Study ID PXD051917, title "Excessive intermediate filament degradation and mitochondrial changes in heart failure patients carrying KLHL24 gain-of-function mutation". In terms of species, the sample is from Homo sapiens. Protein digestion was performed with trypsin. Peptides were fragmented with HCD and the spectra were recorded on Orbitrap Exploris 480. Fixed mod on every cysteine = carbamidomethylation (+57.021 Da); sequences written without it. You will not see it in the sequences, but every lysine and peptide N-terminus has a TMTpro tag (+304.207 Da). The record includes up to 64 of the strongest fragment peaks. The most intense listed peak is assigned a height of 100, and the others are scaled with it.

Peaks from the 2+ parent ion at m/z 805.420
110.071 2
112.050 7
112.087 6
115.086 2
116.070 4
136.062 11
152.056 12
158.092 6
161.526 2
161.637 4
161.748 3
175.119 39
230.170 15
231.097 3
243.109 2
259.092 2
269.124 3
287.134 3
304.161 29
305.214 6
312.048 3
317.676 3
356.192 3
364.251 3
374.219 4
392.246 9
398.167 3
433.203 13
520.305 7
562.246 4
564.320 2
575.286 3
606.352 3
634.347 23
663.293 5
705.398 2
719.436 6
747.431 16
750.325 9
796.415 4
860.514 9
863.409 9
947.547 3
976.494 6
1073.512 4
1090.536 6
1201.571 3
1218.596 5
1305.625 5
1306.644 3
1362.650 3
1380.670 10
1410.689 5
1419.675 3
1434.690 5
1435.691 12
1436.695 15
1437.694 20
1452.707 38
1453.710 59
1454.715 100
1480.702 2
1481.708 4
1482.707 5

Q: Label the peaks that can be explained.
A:
175.119 y1 +R
304.161 y2 +E
433.203 y3 +E
562.246 y4 +E
663.293 y5 +T
750.325 y6 +S
863.409 y7 +L
976.494 y8 +I
1090.536 y9 +N
1218.596 y10 +Q
392.246 b1 +S
520.305 b2 +Q
634.347 b3 +N
747.431 b4 +I
860.514 b5 +L
947.547 b6 +S
158.092 y1-NH3
287.134 y2-NH3
1073.512 y9-NH3
1201.571 y10-NH3
364.251 a1
606.352 a3
719.436 a4
796.415 parent-H2O²⁺
356.192 internal-QNI
112.087 imm. R-NH3
305.214 tag ion

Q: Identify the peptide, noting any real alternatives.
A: SQNILSTEEER
Confidence: near certain
Could also be: -

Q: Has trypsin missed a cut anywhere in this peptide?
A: None were missed.

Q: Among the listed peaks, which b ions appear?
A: b1, b2, b3, b4, b5 and b6.

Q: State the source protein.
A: MFS-type transporter SLC18B1 (SLC18B1, Q6NT16), residues 438 to 448.